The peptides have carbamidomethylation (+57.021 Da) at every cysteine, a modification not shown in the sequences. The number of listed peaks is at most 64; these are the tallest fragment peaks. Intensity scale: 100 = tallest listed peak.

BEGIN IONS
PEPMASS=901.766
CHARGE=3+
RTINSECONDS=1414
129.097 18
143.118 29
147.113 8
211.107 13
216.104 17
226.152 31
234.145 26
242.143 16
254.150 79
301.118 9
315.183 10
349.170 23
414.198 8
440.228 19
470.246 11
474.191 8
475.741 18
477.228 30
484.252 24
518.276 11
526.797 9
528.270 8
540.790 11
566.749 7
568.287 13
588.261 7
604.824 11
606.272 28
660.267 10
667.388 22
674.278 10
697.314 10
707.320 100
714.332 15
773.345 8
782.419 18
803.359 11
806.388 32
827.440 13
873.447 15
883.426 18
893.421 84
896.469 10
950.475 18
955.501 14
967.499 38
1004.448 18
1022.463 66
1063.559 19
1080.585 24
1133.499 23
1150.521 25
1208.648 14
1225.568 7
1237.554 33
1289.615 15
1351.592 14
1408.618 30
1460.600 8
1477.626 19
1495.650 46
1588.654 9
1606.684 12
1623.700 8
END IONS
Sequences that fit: {"(+26.02)-VQWKVDNALQSGNSQESVTEQDSK": "likely"}
Neutral mass: 2702.276 Da
Assignments: 147.113 is y1 | 226.152 is a2 | 234.145 is y2 | 254.150 is b2 | 315.183 is WK internal | 349.170 is y3 | 414.198 is DNAL internal | 440.228 is b3 | 475.741 is b8-NH3++ | 477.228 is y4 | 484.252 is b8++ | 540.790 is b9++ | 588.261 is y5-H2O | 604.824 is b10++ | 606.272 is y5 | 667.388 is b5 | 707.320 is y6 | 782.419 is b6 | 803.359 is y15-H2O++ | 806.388 is y7 | 893.421 is y8 | 896.469 is b7 | 950.475 is b8-NH3 | 967.499 is b8 | 1004.448 is y9-H2O | 1022.463 is y9 | 1063.559 is b9-NH3 | 1080.585 is b9 | 1133.499 is y10-NH3 | 1150.521 is y10 | 1208.648 is b10 | 1225.568 is y22++ | 1237.554 is y11 | 1289.615 is y23++ | 1351.592 is y12 | 1408.618 is y13 | 1477.626 is y14-H2O | 1495.650 is y14 | 1606.684 is y15-NH3 | 1623.700 is y15

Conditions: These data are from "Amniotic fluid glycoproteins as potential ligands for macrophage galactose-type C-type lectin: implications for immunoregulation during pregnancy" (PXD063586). Organism(s): Homo sapiens. Sample details: material: amniotic fluid. Protein digestion was performed with trypsin. Data acquired on Orbitrap Exploris 480.